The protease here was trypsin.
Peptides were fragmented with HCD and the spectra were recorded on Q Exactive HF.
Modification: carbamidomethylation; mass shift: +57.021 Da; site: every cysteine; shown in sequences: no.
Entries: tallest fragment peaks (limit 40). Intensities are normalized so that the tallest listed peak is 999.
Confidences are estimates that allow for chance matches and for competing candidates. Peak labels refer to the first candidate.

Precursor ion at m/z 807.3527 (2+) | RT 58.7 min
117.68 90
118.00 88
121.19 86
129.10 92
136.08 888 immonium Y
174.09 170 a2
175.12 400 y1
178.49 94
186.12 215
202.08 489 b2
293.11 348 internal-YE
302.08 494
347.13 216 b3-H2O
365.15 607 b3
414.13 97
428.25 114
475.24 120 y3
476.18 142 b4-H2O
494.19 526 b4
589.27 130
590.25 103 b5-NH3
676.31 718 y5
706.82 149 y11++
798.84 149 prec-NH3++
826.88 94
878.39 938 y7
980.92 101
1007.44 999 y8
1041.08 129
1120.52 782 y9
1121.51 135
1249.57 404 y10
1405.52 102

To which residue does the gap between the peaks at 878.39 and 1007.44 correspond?
Subtraction gives 129.05, which matches the residue mass of glutamate (E) (129.04).

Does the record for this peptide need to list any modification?
No, none to report.

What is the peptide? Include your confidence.
NSYELEAMSNYHR (very strong)

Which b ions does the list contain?
b2, b3 and b4.

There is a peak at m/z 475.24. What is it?
What appears at m/z 475.24 is y3, namely the last 3 residues (YHR), charge 1+.